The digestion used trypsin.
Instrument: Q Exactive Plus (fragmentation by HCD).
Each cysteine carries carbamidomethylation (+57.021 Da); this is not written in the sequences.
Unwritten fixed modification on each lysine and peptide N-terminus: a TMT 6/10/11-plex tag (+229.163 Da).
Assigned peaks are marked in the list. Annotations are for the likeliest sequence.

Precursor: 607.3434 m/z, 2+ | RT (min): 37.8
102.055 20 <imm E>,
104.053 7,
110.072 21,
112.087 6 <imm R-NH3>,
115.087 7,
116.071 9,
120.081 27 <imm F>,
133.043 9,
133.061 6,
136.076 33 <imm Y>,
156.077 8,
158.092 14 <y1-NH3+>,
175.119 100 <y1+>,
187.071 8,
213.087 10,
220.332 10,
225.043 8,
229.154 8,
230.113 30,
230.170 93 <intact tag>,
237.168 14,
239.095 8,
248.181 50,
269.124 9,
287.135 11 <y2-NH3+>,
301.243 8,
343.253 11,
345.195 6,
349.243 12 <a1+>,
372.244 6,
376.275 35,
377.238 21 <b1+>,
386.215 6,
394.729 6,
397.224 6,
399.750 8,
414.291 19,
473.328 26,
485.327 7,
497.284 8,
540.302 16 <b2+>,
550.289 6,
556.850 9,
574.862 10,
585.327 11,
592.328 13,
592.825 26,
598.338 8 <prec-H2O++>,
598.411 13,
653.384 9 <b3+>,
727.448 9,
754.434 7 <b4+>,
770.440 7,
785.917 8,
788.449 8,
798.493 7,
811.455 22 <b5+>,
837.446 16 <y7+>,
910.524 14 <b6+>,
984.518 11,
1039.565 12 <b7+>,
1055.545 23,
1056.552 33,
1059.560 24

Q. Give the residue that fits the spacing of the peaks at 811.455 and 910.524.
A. A residue mass of 99.068, that of valine (V), matches the observed gap of 99.069.

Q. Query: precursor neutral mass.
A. It is 1212.672 Da, since (m/z − 1.00728) × 2 gives that value.

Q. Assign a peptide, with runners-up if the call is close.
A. FYLTGVER
Confidence: almost certain

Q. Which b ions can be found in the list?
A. b1, b2, b3, b4, b5, b6 and b7.

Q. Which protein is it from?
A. Tetratricopeptide repeat-containing protein (E8L03_01920, A0ABX6NBN5), residues 162 to 169; number of other genes with the same peptide: 1.

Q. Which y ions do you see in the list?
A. y1 and y7.

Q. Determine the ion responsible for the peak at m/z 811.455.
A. What appears at m/z 811.455 is b5+, namely the first 5 residues (FYLTG), charge 1+.